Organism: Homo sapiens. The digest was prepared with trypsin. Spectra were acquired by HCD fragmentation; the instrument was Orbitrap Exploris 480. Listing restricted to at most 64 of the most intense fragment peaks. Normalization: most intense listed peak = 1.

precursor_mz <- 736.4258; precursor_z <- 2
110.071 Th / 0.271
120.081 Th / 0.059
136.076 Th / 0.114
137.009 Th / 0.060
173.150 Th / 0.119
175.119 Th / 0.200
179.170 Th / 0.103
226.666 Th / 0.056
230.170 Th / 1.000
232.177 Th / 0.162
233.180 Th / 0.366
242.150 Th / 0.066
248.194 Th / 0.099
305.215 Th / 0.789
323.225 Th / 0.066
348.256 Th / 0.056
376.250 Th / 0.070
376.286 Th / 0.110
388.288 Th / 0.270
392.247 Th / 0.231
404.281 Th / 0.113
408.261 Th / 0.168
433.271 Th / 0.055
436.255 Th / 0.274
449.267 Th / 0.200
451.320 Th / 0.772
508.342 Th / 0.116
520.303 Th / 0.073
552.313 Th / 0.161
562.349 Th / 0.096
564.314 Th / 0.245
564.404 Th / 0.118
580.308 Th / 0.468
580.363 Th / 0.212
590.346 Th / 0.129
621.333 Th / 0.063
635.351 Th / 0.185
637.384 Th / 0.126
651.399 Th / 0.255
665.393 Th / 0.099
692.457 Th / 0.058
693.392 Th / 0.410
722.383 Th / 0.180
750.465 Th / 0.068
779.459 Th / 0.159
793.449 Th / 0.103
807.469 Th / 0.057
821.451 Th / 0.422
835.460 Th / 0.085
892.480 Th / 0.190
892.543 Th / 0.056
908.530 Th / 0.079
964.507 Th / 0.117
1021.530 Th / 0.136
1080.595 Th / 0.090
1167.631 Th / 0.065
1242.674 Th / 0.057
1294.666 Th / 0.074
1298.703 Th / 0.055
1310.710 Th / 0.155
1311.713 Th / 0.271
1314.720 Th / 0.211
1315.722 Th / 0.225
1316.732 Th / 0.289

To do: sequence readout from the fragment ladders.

The precursor m/z of 736.4258 at charge 2+ translates to a neutral mass of 1470.837 Da.

y series, read from the C-terminus, beginning at water plus a proton (19.018):
y1 451.320: +432.302 = K(+304.21)
y2 580.363: +129.043 = E
y3 651.399: +71.036 = A
y4 779.459: +128.060 = Q
y5 892.543: +113.084 = L/I
y7 1080.595: +188.052 = a gap that fits G + M (order open)
MH+ minus the last y ion: 391.25 = S with the terminal +304.21

Beginning at a proton (1.007), read the b ions from the N-terminus:
b1 392.247: +391.240 = S with the terminal +304.21
b2 449.267: +57.020 = G
b3 580.308: +131.041 = M
b4 693.392: +113.084 = L/I
b5 821.451: +128.059 = Q
b6 892.480: +71.029 = A
b7 1021.530: +129.050 = E
From the final b ion to the full peptide (MH+, water subtracted): 432.30 = K(+304.21)

The peptide matched here is (tmtpro)-SGMLQAEK(tmtpro); its mass is calculated as 1470.836 Da. The steps do not tell L from I, so the letters chosen there are not shown by the ladders.

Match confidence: confident, 99%
Fragment assignments: intact tag at 305.215; b1+ at 392.247; b2+ at 449.267; y1+ at 451.320; a3+ at 552.313; y2-H2O+ at 562.349; b3+ at 580.308; y2+ at 580.363; y3+ at 651.399; a4+ at 665.393; b4+ at 693.392; y4+ at 779.459; b5+ at 821.451; b6+ at 892.480; y5+ at 892.543; b7+ at 1021.530; y7+ at 1080.595